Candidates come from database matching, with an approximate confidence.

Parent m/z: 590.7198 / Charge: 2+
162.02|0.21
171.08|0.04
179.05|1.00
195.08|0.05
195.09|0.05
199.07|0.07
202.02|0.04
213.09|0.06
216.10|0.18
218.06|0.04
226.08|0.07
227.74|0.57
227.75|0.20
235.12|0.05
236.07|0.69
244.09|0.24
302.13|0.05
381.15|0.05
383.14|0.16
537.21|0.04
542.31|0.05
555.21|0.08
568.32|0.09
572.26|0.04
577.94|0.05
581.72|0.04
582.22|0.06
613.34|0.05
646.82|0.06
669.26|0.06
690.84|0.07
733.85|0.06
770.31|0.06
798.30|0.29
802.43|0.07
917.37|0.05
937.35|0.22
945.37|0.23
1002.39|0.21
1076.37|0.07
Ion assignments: 179.05 y1 +C(cam), 236.07 y2 +G, 383.14 y3 +F, 937.35 y9, 244.09 b2 +NE, 555.21 b5 +SSH, 669.26 b7 +GG, 798.30 b8 +E, 945.37 b9 +F, 1002.39 b10 +G, 218.06 y2-H2O, 226.08 b2-H2O, 537.21 b5-H2O, 216.10 a2, 770.31 a8, 917.37 a9, 581.72 p-H2O++, 195.09 internal-HG, 381.15 internal-HGGE, 582.22 p-H2O++ isotope
Suggested sequence: NESSHGGEFGC(cam) [99%]
Modified residues: carbamidomethylation on C11
Chemical formula: C46H65N15O20S
Monoisotopic mass: 1179.4251 Da
Precursor mass error: -0.0 ppm
Matched intensity: 66%
Bonds covered: 6 of 10
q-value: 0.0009
Precursor neutral mass: 1179.425 Da
Peptide ends: one end was not made by the enzyme
Order not fixed by the main ion series: N1-E2, S3-H5

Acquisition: Peptides were produced with trypsin as the protease. The data were collected using HCD fragmentation.